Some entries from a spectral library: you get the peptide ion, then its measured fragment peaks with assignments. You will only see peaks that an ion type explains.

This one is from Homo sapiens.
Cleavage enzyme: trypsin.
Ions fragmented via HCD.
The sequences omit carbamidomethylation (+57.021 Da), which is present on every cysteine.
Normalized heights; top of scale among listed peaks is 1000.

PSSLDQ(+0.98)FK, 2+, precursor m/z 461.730
120.0817=255(imm(F))  129.1030=155(y1-H2O)  130.0874=115(y1-NH3)  147.1134=219(y1)  157.0982=291(a2)  167.0823=77(b2-H2O)
185.0934=173(b2)  254.1156=115(b3-H2O)  276.1723=30(y2-H2O)  294.1826=396(y2)  358.1636=24(int LDQ(+0.98))  403.1850=38(int SSLD)
405.2154=145(y3-H2O)  423.2288=74(y3)  482.2238=23(b5-H2O)  500.2383=72(b5)  538.2535=181(y4)  629.2824=24(b6)
651.3349=91(y5)  738.3705=444(y6)  807.3997=41(y7-H2O)  825.4042=1000(y7)
Confidence in the match: high

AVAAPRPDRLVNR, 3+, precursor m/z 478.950
112.0870=75(imm(R-NH3))  143.1176=789(a2)  171.1124=350(b2)  175.1186=202(y1)  242.1491=220(b3)  329.2104=357(y5^2+)
422.2443=76(y11^3+)  455.2671=195(y12^3+)  473.2722=84(parent-NH3^3+)  501.3130=103(y4)  553.3139=335(y9-NH3^2+)  561.8265=99(y9^2+)
588.8323=231(y10-NH3^2+)  597.3438=63(y10^2+)  623.8587=181(y11-H2O^2+)  624.3510=1000(y11-NH3^2+)  632.8635=361(y11^2+)  673.8855=68(y12-NH3^2+)
778.4200=166(b8)
Confidence in the match: high

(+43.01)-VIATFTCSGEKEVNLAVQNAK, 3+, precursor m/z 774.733
120.0801=277(imm(F))  129.1019=354(y1-H2O)  143.0811=495(b1)  147.1124=190(y1)  185.1282=99(int IA)  200.1388=144(y2-H2O)
218.1498=140(y2)  221.1283=216(int TF-CO)  249.1226=129(int TF)  256.1646=1000(b2)  258.1443=94(int EK)  268.1646=130(int IAT-H2O)
286.1761=112(int IAT)  315.1659=153(y3-NH3)  327.2014=410(b3)  332.1918=303(y3)  410.2389=272(b4-H2O)  413.2135=124(int AVQN)
428.2493=136(b4)  442.2389=208(y4-H2O)  443.2228=177(y4-NH3)  460.2495=327(y4)  559.3157=356(y5)  630.3547=454(y6)
743.4374=198(y7)  823.9081=305(y15^2+)  857.4868=336(y8)  874.4240=282(y16^2+)  947.9642=211(y17^2+)  956.5459=239(y9)
998.4892=354(y18^2+)  1034.0083=210(y19^2+)  1085.5870=167(y10)  1090.5471=122(y20^2+)  1213.6880=121(y11)  1399.7452=153(y13)
1486.7712=174(y14)
Confidence in the match: very high

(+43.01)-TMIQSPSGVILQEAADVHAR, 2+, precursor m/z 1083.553
216.0974=72(int QS)  242.1491=66(int IQ)  246.1553=94(y2)  258.0899=416(b2-H2O)  276.1005=346(b2)  329.1805=59(int IQS)
341.1809=35(int PSGV)  361.1889=124(a3)  373.1899=56(int MIQ)  383.2138=193(y3)  389.1839=532(b3)  454.2650=49(int PSGVI)
460.2203=30(int MIQS)  482.2821=182(y4)  517.2427=96(b4)  567.3497=37(int PSGVIL)  586.2628=52(b5-H2O)  587.2468=32(b5-NH3)
597.3085=99(y5)  604.2742=292(b5)  668.3458=103(y6)  739.3818=151(y7)  781.9155=336(y15^2+)  816.4267=32(y16-H2O^2+)
825.4318=214(y16^2+)  827.3685=24(b8-H2O)  868.4241=176(y8)  880.4548=65(y17-H2O^2+)  880.9507=86(y17-NH3^2+)  889.4595=87(y17^2+)
944.4462=46(b9)  946.0025=68(y18^2+)  979.4575=29(y9-NH3)  996.4835=230(y9)  1011.5230=96(y19^2+)  1040.5010=25(b10-NH3)
1074.5471=69(parent-H2O^2+)  1075.0421=134(parent-NH3^2+)  1109.5667=332(y10)  1222.6510=359(y11)  1321.7170=60(y12)  1378.7419=108(y13)
1465.7761=82(y14)  1562.8250=1000(y15)  1631.8477=25(y16-H2O)  1649.8585=491(y16)  1760.8928=89(y17-NH3)  1777.9154=224(y17)
Confidence in the match: very high

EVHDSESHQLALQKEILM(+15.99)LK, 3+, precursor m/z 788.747
110.0719=174(imm(H))  129.1023=256(y1-H2O)  130.0864=53(y1-NH3)  147.1130=119(y1)  201.1241=150(a2)  260.1974=117(y2)
366.1782=179(b3)  481.2076=47(b4)  516.2162=133(b9-H2O^2+)  525.2168=63(b9^2+)  572.7565=58(b10-H2O^2+)  581.7599=111(b10^2+)
608.2723=105(b11-H2O^2+)  617.2840=165(b11^2+)  673.8198=45(b12^2+)  712.7099=624(y18^3+)  737.8466=46(b13^2+)  745.7347=59(y19^3+)
746.0695=148(y19^3+ M+1)  782.7438=1000(parent-H2O^3+)  834.4767=45(y14^2+)  866.4343=42(b15^2+)  890.5261=142(y7)  942.5139=150(y16^2+)
968.0364=48(y17-CH4SO^2+)  1000.0287=273(y17^2+)  1068.5480=109(y18^2+)
Confidence in the match: very high